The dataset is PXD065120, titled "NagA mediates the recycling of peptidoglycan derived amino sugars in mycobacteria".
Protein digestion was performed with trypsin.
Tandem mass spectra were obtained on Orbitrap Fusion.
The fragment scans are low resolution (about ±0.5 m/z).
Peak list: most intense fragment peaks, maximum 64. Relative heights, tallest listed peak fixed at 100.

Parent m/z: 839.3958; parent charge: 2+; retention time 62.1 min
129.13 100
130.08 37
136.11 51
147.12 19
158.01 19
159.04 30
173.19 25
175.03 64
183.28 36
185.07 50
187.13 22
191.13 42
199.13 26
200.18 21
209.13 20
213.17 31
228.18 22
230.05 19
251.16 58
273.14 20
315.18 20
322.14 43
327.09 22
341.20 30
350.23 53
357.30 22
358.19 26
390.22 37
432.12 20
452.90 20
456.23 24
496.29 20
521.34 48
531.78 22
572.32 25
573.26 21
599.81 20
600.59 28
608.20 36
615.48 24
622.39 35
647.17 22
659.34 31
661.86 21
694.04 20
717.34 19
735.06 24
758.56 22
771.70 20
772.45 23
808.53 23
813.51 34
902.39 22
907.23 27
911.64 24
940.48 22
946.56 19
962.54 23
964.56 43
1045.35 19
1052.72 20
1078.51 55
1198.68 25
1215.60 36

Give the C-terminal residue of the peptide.
Lysine, written K.

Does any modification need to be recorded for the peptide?
The answer is no.

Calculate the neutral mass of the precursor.
From (m/z − 1.00728) × 2 we get 1676.777 Da.

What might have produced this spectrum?
  YWLHNGWVTMGGEK (prob. 99%)

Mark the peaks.
y1-H2O: 129.13
y1: 147.12
W immonium: 159.04
y3-H2O: 315.18
a2: 322.14
b2: 350.23
y4: 390.22
y5: 521.34
a4: 572.32
y6: 622.39
b7-NH3: 940.48
y9-H2O: 946.56
y9: 964.56
y10: 1078.51
y11: 1215.60

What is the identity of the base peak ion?
Ion: y1-H2O. m/z: 129.13. Corresponds to the last residue (K), charge 1+ after loss of water.

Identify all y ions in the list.
y1, y4, y5, y6, y9, y10 and y11.

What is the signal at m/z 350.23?
The ion observed at m/z 350.23 is b2. It represents the first 2 residues (YW), charge 1+.

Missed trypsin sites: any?
Zero.